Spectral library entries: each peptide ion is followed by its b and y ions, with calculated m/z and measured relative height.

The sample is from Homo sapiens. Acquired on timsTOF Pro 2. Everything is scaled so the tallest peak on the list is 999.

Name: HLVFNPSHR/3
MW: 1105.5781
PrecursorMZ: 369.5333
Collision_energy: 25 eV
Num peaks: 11
248.635 370 y4++
251.150 770 b2+
312.178 500 y2+
350.219 999 b3+
399.210 640 y3+
496.263 570 y4+
497.287 582 b4+
610.306 123 y5+
611.330 276 b5+
757.374 247 y6+
795.415 276 b7+

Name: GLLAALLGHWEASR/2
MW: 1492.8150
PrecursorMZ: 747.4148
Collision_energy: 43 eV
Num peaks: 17
284.197 311 b3+
333.188 231 y3+
355.234 360 b4+
426.271 759 b5+
462.231 488 y4+
539.355 395 b6+
648.310 338 y5+
652.439 200 b7+
785.369 857 y6+
842.390 715 y7+
846.520 293 b9+
955.474 999 y8+
1068.558 377 y9+
1139.596 160 y10+
1210.633 400 y11+
1232.679 191 b12+
1323.717 200 y12+

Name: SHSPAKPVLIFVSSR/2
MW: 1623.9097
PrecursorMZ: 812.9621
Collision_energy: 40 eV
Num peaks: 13
312.130 669 b3+
480.220 798 b5+
595.320 339 y5+
608.315 641 b6+
705.368 632 b7+
708.404 999 y6+
821.488 302 y7+
1017.609 834 y9+
1145.704 266 y10+
1177.673 568 b11+
1276.741 513 b12+
1313.794 568 y12+
1537.885 82 y14+

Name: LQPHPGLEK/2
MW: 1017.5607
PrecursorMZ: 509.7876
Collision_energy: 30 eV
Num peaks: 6
242.150 999 b2+
446.261 454 y4+
543.314 587 y5+
680.373 433 y6+
777.425 964 y7+
872.462 664 b8+

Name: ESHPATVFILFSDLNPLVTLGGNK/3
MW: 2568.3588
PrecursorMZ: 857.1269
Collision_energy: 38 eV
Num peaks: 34
318.177 420 y3+
375.199 512 y4+
435.211 384 b8++
449.771 533 y9++
488.283 307 y5+
491.753 548 b9++
522.231 645 b5+
548.295 599 b10++
589.330 559 y6+
621.830 420 b11++
623.278 230 b6+
665.346 753 b12++
688.399 379 y7+
722.347 502 b7+
722.859 630 b13++
737.899 348 y14++
779.401 410 b14++
794.441 430 y15++
801.483 277 y8+
836.422 241 b15++
869.415 435 b8+
884.949 61 b16++
898.536 533 y9+
941.491 374 b17++
982.499 999 b9+
991.025 271 b18++
1012.579 287 y10+
1024.575 251 y19++
1095.583 277 b10+
1125.663 287 y11+
1240.690 236 y12+
1327.722 328 y13+
1444.711 97 b13+
1474.790 184 y14+